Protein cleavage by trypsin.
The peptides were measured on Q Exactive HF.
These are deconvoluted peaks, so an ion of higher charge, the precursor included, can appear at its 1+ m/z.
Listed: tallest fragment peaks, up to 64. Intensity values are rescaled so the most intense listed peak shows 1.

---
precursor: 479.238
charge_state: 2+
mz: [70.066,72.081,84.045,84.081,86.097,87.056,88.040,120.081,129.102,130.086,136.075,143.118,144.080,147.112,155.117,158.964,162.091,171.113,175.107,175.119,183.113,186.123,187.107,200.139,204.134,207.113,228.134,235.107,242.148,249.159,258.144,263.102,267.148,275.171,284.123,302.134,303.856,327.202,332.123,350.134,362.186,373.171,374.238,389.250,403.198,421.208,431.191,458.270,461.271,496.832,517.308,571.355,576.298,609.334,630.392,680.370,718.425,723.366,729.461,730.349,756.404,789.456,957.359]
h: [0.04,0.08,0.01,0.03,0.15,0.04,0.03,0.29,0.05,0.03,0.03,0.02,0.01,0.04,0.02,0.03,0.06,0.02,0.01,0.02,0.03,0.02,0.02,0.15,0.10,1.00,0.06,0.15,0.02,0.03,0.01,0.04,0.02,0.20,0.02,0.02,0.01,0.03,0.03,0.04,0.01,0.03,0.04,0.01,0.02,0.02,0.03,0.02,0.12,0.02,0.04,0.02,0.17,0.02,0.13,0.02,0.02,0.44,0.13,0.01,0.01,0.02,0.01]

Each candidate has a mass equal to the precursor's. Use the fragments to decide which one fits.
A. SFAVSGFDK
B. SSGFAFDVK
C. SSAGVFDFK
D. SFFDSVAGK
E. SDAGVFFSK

Pick D, SFFDSVAGK. Per candidate, the matched b and y ions number 4 for A, 1 for B, 1 for C, 9 for D and 1 for E.

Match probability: 99%
Ions assigned:
immonium V: 72.081
immonium K-NH3: 84.081
immonium D: 88.040
immonium F: 120.081
y1-H2O: 129.102
y1-NH3: 130.086
internal VA-CO: 143.118
y1: 147.112
internal VA: 171.113
y2-H2O: 186.123
y2-NH3: 187.107
y2: 204.134
a2: 207.113
internal VAG: 228.134
b2: 235.107
y3-NH3: 258.144
internal FD: 263.102
y3: 275.171
internal DSV-H2O: 284.123
internal DSV: 302.134
internal FDS-H2O: 332.123
internal FDS: 350.134
y7^2+: 362.186
internal DSVA: 373.171
y4: 374.238
y5: 461.271
y6: 576.298
y7: 723.366